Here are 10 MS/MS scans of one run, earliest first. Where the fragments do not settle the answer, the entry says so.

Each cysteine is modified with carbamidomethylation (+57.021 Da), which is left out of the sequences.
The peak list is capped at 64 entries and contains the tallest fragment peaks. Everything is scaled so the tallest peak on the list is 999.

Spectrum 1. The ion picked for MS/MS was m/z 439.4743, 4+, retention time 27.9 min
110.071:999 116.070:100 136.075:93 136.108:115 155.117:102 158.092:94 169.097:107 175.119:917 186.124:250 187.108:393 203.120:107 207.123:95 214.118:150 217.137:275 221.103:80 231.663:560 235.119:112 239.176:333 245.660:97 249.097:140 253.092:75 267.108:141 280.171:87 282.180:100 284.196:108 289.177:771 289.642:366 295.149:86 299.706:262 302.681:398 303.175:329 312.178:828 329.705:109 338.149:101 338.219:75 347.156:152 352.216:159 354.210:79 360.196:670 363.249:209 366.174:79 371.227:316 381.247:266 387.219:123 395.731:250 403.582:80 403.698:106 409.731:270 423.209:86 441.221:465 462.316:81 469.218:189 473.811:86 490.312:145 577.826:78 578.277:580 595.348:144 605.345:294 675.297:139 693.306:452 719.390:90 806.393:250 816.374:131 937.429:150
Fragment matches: 175.119 y1 +R | 312.178 y2 +H | 441.221 y3 +E | 578.277 y4 +H | 289.642 y4(2+) | 693.306 y5 +D | 347.156 y5(2+) | 806.393 y6 +I | 403.698 y6(2+) | 937.429 y7 +M | 469.218 y7(2+) | 371.227 b3 +DVK[Dimethyl] | 605.345 b5 +PH | 303.175 b5(2+) | 719.390 b6 +N | 360.196 b6(2+) | 409.731 b7(2+) +V | 158.092 y1-17 | 295.149 y2-17 | 423.209 y3-18 | 675.297 y5-18 | 338.149 y5-18(2+) | 187.108 a2 | 186.124 internal-NV-28 | 207.123 internal-PH-28 | 214.118 internal-NV | 235.119 internal-PH | 249.097 internal-HE-18 | 253.092 internal-DH | 267.108 internal-HE | 490.312 internal-VK[Dimethyl]PH | 110.071 immonium H
Best candidate: DVK[Dimethyl]PHNVMIDHEHR
Assignment confidence: 85%
Competing matches: another sequence or form [15%]
Intensity explained: 63% | Bonds covered: 10 of 13 | From protein: Casein kinase II subunit alpha (Csnk2a1, Q60737) | Organism: Mus musculus | Measured neutral mass: 1753.868 Da

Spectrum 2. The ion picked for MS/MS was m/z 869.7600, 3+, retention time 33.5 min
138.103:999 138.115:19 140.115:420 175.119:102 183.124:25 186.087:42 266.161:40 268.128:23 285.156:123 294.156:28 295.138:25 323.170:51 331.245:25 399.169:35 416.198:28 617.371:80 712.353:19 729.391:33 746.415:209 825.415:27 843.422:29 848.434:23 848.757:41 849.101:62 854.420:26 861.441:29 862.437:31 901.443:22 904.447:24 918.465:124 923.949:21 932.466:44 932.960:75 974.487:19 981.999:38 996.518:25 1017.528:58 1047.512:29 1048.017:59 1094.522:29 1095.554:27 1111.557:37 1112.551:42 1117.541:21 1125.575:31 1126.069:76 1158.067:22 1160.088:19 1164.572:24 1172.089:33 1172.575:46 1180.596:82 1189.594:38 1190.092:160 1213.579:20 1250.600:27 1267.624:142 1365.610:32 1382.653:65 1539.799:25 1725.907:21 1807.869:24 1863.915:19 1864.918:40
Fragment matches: 175.119 y1 +R | 331.245 y2 +K[Dimethyl] | 617.371 y5 +AQS | 746.415 y6 +E | 861.441 y7 +D | 918.465 y8 +G | 1017.528 y9 +V | 1180.596 y10 +Y | 1267.624 y11 +S | 1382.653 y12 +D | 862.437 y15(2+) +GQK[Dimethyl] | 294.156 b2 +[Dimethyl]-HQ | 729.391 y6-17 | 843.422 y7-18 | 901.443 y8-17 | 1250.600 y11-17 | 825.415 y14-17(2+) | 138.103 a1 | 266.161 a2 | 186.087 internal-QG | 285.156 internal-QGV
Best candidate: [Dimethyl]-HQGVM[Oxidation]VGMGQK[Dimethyl]DSYVGDEAQSK[Dimethyl]R
Assignment confidence: 50%
Competing matches: [Dimethyl]-HQGVMVGM[Oxidation]GQK[Dimethyl]DSYVGDEAQSK[Dimethyl]R [40%]
Measured neutral mass: 2606.258 Da

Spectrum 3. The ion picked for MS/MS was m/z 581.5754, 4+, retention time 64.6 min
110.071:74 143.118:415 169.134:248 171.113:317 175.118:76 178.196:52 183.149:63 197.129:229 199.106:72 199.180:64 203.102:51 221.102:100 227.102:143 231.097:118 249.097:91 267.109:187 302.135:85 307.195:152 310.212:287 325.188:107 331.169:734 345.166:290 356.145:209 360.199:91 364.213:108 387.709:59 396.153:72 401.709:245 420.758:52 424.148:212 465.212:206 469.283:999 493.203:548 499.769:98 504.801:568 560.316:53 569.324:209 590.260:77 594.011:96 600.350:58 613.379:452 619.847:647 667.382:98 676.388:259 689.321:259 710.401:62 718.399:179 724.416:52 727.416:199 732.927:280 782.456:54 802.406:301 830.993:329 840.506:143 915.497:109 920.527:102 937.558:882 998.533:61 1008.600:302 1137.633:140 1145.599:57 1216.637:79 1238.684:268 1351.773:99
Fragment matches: 175.118 y1 +R | 360.199 y3 +AN | 613.379 y5 +PK[Dimethyl] | 307.195 y5(2+) | 727.416 y6 +N | 364.213 y6(2+) | 840.506 y7 +L | 420.758 y7(2+) | 937.558 y8 +P | 469.283 y8(2+) | 1008.600 y9 +A | 504.801 y9(2+) | 1137.633 y10 +E | 569.324 y10(2+) | 1238.684 y11 +T | 619.847 y11(2+) | 1351.773 y12 +L | 676.388 y12(2+) | 732.927 y13(2+) +L | 782.456 y14(2+) +V | 830.993 y15(2+) +P | 718.399 y19(3+) | 171.113 b2 +VA | 710.401 y6-17 | 920.527 y8-17 | 560.316 y10-18(2+) | 667.382 y12-18(2+) | 724.416 y13-17(2+) | 143.118 a2 | 169.134 internal-PV-28 | 197.129 internal-PV | 199.106 internal-PE-28 | 203.102 internal-TE-28 | 227.102 internal-PE | 231.097 internal-TE | 249.097 internal-EH-18 | 267.109 internal-EH | 302.135 internal-TEA | 310.212 internal-PVL | 325.188 internal-PLN | 356.145 internal-PEE | 396.153 internal-EEH | 493.203 internal-PEEH | 590.260 internal-PEEHP | 689.321 internal-PEEHPV | 110.071 immonium H
Best candidate: VAPEEHPVLLTEAPLNPK[Dimethyl]ANR
Assignment confidence: 90%
Intensity explained: 78% | Bonds covered: 14 of 20 | Measured neutral mass: 2322.272 Da

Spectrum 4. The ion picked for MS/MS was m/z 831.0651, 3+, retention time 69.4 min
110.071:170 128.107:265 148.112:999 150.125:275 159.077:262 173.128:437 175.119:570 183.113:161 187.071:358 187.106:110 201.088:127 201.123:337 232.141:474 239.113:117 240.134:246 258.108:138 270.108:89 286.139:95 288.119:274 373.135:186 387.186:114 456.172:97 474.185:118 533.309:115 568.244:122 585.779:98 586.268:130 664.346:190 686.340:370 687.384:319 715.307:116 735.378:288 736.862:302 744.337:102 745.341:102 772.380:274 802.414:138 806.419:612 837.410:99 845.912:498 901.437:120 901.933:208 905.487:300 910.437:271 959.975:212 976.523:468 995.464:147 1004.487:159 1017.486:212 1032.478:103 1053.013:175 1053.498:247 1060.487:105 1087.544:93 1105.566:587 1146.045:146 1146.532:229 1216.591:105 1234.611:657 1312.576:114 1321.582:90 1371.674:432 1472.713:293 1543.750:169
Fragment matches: 175.119 y1 +R | 533.309 y4 +SK[Dimethyl]D | 664.346 y5 +M | 735.378 y6 +A | 806.419 y7 +A | 905.487 y8 +V | 976.523 y9 +A | 1105.566 y10 +E | 1234.611 y11 +E | 1371.674 y12 +H | 686.340 y12(2+) | 1472.713 y13 +T | 736.862 y13(2+) | 1543.750 y14 +A | 772.380 y14(2+) | 845.912 y15(2+) +F | 910.437 y16(2+) +E | 959.975 y17(2+) +V | 1017.486 y18(2+) +D | 1053.013 y19(2+) +A | 1146.045 y21(2+) +GE | 201.123 b2 +VT | 387.186 b4 +GE | 1087.544 y10-18 | 1216.591 y11-18 | 837.410 y15-17(2+) | 901.437 y16-18(2+) | 901.933 y16-17(2+) | 183.113 b2-18 | 240.134 b3-18 | 173.128 a2 | 159.077 internal-TG | 187.071 internal-GE | 201.088 internal-EA | 239.113 internal-TH | 258.108 internal-GEA | 270.108 internal-TGE-18 | 286.139 internal-ADV | 288.119 internal-TGE | 373.135 internal-GEAD | 110.071 immonium H
Best candidate: VTGEADVEFATHEEAVAAMSK[Dimethyl]DR
Assignment confidence: 85%
Competing matches: another sequence or form [15%]
Intensity explained: 70% | Bonds covered: 18 of 22 | From protein: Heterogeneous nuclear ribonucleoprotein F (Hnrnpf, Q9Z2X1) | Organism: Mus musculus | Measured neutral mass: 2490.173 Da

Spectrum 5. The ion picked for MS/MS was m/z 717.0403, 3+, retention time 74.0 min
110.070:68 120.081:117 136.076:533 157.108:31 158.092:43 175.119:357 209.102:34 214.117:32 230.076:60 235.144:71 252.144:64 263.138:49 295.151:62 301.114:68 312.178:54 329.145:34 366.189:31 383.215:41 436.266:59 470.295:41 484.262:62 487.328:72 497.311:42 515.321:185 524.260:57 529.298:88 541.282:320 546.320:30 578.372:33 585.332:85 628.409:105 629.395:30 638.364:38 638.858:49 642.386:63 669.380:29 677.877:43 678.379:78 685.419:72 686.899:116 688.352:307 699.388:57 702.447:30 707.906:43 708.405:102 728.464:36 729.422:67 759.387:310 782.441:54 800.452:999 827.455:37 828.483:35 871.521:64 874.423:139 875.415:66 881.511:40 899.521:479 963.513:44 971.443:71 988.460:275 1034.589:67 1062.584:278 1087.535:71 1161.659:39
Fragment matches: 175.119 y1 +R | 312.178 y2 +H | 383.215 y3 +A | 484.262 y4 +T | 541.282 y5 +G | 688.352 y6 +F | 759.387 y7 +A | 874.423 y8 +D | 988.460 y9 +N | 1087.535 y10 +V | 515.321 b5 | 628.409 b6 +L | 685.419 b7 +G | 800.452 b8 +D | 899.521 b9 +V | 1062.584 b10 +Y | 1161.659 b11 +V | 157.108 y1-18 | 158.092 y1-17 | 295.151 y2-17 | 366.189 y3-17 | 524.260 y5-17 | 971.443 y9-17 | 497.311 b5-18 | 782.441 b8-18 | 881.511 b9-18 | 487.328 a5 | 871.521 a9 | 1034.589 a10 | 209.102 internal-AH | 214.117 internal-VN | 230.076 internal-ND | 235.144 internal-VY-28 | 263.138 internal-VY | 301.114 internal-NDA | 329.145 internal-VND | 110.070 immonium H | 120.081 immonium F | 136.076 immonium Y
Best candidate: ASLSK[Dimethyl]LGDVYVNDAFGTAHR
Assignment confidence: 85%
Competing matches: another sequence or form [15%]
Intensity explained: 81% | Bonds covered: 15 of 19 | Measured neutral mass: 2148.099 Da

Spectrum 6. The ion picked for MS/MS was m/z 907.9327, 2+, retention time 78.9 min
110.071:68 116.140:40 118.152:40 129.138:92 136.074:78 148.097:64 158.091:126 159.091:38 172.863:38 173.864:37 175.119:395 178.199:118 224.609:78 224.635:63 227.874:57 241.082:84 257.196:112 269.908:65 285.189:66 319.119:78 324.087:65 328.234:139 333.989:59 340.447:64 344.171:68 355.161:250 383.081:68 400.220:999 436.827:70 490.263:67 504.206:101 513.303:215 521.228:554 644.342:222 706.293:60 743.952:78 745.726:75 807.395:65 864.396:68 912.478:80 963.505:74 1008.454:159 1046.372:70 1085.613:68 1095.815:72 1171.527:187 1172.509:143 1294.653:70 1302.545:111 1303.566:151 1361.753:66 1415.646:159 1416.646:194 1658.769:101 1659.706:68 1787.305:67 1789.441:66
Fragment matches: 175.119 y1 +R | 521.228 y3 +CW | 1008.454 y8 | 1171.527 y9 +Y | 1302.545 y10 +M | 1415.646 y11 +I | 285.189 b3 +[Dimethyl]-KGA | 400.220 b4 +D | 513.303 b5 +I | 644.342 b6 +M | 807.395 b7 +Y | 1294.653 b12 | 158.091 y1-17 | 344.171 y2-17 | 504.206 y3-17 | 129.138 a1 | 257.196 a3 | 136.074 immonium Y | 159.091 immonium W | 1416.646 y11 isotope
Best candidate: [Dimethyl]-KGADIMYTGTLDCWR
Assignment confidence: 80%
Competing matches: K[Dimethyl]GADIMYTGTLDCWR [10%]
From protein: ADP/ATP translocase 1 (Slc25a4, P48962) | Organism: Mus musculus | Measured neutral mass: 1813.851 Da

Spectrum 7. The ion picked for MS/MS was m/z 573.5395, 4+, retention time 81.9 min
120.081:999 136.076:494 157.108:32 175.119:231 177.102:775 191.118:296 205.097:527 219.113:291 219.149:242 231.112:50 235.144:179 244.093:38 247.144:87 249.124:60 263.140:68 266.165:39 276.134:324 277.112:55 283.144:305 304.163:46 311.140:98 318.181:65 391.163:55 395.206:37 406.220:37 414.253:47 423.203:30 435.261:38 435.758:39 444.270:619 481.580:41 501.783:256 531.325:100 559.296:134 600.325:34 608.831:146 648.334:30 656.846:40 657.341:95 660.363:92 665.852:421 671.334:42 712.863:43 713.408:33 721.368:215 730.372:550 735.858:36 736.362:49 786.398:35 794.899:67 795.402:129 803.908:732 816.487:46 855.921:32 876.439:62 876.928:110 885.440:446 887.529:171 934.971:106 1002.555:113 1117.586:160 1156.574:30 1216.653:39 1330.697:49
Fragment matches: 175.119 y1 +R | 304.163 y2 +E | 531.325 y4 +AK[Dimethyl] | 266.165 y4(2+) | 660.363 y5 +E | 816.487 y6 +K[Dimethyl] | 887.529 y7 +A | 444.270 y7(2+) | 1002.555 y8 +D | 501.783 y8(2+) | 1117.586 y9 +D | 559.296 y9(2+) | 1216.653 y10 +V | 608.831 y10(2+) | 406.220 y10(3+) | 1330.697 y11 +N | 665.852 y11(2+) | 730.372 y12(2+) +E | 803.908 y13(2+) +F | 885.440 y14(2+) +Y | 934.971 y15(2+) +V | 205.097 b2 +GF | 276.134 b3 +A | 423.203 b4 +F | 157.108 y1-18 | 435.261 y7-18(2+) | 435.758 y7-17(2+) | 656.846 y11-18(2+) | 657.341 y11-17(2+) | 721.368 y12-18(2+) | 794.899 y13-18(2+) | 795.402 y13-17(2+) | 876.439 y14-18(2+) | 876.928 y14-17(2+) | 177.102 a2 | 395.206 a4 | 191.118 internal-FA-28 | 219.113 internal-FA | 219.149 internal-FV-28 | 235.144 internal-VY-28 | 244.093 internal-EN | 247.144 internal-FV | 263.140 internal-VY | 283.144 internal-YF-28 | 311.140 internal-YF | 318.181 internal-AFV | 391.163 internal-FEN | 120.081 immonium F | 136.076 immonium Y
Best candidate: GFAFVYFENVDDAK[Dimethyl]EAK[Dimethyl]ER
Assignment confidence: 90%
Intensity explained: 94% | Bonds covered: 16 of 18 | From protein: Transformer-2 protein homolog beta (Tra2b, P62996) | Organism: Mus musculus | Measured neutral mass: 2290.129 Da

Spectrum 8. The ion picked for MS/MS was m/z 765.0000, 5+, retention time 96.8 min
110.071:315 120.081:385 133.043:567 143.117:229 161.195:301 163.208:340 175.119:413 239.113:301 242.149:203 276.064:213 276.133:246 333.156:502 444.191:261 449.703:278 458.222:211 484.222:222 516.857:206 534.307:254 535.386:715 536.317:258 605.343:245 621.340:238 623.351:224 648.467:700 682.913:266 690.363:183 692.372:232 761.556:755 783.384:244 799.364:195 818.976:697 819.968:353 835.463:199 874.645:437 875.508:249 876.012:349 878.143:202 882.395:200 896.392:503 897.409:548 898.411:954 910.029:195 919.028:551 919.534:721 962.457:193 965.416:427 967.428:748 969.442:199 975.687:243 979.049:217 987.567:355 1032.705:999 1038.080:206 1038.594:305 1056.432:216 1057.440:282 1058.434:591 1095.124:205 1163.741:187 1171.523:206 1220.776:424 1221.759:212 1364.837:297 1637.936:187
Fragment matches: 175.119 y1 +R | 535.386 y4 +SK[Dimethyl:2H(4)]I | 648.467 y5 +I | 761.556 y6 +L | 874.645 y7 +L | 975.687 y8 +T | 1032.705 y9 +G | 516.857 y9(2+) | 1163.741 y10 +M | 1220.776 y11 +G | 1364.837 y13 +GS | 682.913 y13(2+) | 818.976 y17(2+) | 875.508 y18(2+) +L | 919.028 y19(2+) +S | 987.567 y20(2+) +H | 1038.080 y21(2+) +T | 910.029 y19-18(2+) | 979.049 y20-17(2+) | 882.395 b7-18 | 333.156 internal-QGF | 110.071 immonium H | 120.081 immonium F | 133.043 immonium C(cam) | 876.012 y18(2+) isotope | 919.534 y19(2+) isotope
Best candidate: [Dimethyl:2H(4)]-K[Dimethyl:2H(4)]ESESCDCLQGFQLTHSLGGGTGSGMGTLLISK[Dimethyl:2H(4)]IR
Assignment confidence: 40%
Competing matches: another sequence or form [60%]
Measured neutral mass: 3819.964 Da

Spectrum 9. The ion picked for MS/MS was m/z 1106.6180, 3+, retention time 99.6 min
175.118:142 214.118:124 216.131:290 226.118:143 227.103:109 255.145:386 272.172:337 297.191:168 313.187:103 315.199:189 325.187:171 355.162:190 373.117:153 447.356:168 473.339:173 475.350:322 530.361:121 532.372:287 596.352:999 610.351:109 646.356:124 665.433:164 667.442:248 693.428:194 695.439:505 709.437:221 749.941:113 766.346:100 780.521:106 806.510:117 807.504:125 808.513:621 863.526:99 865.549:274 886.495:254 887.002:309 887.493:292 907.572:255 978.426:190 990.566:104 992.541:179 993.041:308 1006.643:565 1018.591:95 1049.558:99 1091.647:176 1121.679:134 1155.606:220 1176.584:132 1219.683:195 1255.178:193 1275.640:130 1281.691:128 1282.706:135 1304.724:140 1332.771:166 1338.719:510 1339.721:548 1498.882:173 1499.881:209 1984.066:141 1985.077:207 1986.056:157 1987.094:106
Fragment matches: 175.118 y1 +R | 272.172 y2 +P | 596.352 y6 | 709.437 y7 +I | 808.513 y8 +V | 907.572 y9 +V | 1006.643 y10 +V | 1121.679 y11 +D | 1281.691 y12 +C | 1338.719 y13 +G | 1498.882 y14 +K[Dimethyl:2H(4)] | 749.941 y14(2+) | 886.495 y16(2+) +CL | 1984.066 y18 +PD | 992.541 y18(2+) | 990.566 b17(2+) | 255.145 y2-17 | 226.118 internal-PAG | 325.187 internal-PAGV | 355.162 internal-PEQ | 373.117 internal-PDC | 646.356 internal-PDCLK[Dimethyl:2H(4)] | 887.002 y16(2+) isotope | 993.041 y18(2+) isotope | 1339.721 y13 isotope | 1499.881 y14 isotope | 1985.077 y18 isotope
Best candidate: [Dimethyl:2H(4)]-ANVK[Dimethyl:2H(4)]GYLGPEQLPDCLK[Dimethyl:2H(4)]GCDVVVIPAGVPR
Assignment confidence: 40%
Competing matches: another sequence or form [60%]
Measured neutral mass: 3316.832 Da

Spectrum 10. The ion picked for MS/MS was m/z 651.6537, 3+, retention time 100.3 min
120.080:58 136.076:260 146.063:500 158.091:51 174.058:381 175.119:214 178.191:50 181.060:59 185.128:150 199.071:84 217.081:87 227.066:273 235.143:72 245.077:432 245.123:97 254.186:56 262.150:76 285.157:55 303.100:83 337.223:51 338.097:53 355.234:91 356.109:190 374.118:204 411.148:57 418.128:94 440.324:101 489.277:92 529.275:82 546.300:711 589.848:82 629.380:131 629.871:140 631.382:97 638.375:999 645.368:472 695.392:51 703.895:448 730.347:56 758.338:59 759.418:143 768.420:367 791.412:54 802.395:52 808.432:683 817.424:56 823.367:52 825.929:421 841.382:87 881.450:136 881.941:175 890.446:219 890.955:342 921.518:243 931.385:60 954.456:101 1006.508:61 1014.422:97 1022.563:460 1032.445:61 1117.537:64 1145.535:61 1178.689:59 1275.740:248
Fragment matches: 175.119 y1 +R | 262.150 y2 +S | 489.277 y4 +NL | 546.300 y5 +G | 645.368 y6 +V | 808.432 y7 +Y | 921.518 y8 +L | 1022.563 y9 +T | 931.385 b7 | 1032.445 b8 +T | 1145.535 b9 +L | 158.091 y1-17 | 245.123 y2-17 | 529.275 y5-17 | 791.412 y7-17 | 1014.422 b8-18 | 285.157 internal-GNL | 356.109 internal-EDE-18 | 374.118 internal-EDE | 136.076 immonium Y
Best candidate: MEDEMPK[Butyryl]TLYVGNLSR
Assignment confidence: 85%
Competing matches: another sequence or form [15%]
Intensity explained: 36% | Bonds covered: 8 of 15 | From protein: Cytotoxic granule associated RNA binding protein TIA1 (Tia1, P52912) | Organism: Mus musculus | Measured neutral mass: 1951.939 Da

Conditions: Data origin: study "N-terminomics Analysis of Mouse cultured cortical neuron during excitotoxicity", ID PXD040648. Material from Mus musculus was analysed. RIPA lysates, acetone precipitation, reduction/alkylation, light/heavy formaldehyde dimethylation, 1:1 mixing, trypsin digestion, polyglycerol-aldehyde negative selection of N-terminal peptides (TAILS), SDB-RPS desalting, fractionation, LC-MS/MS on LTQ-Orbitrap. Recorded for this sample: strain: C57BL/6; material: primary cortical neurons (embryonic, 7 days in vitro); medium: neurobasal medium with B27; extract: N-terminal peptide enrichment (TAILS); fraction: fraction 2. Protein digestion was performed with trypsin. Which instrument and fragmentation? LTQ Orbitrap and HCD.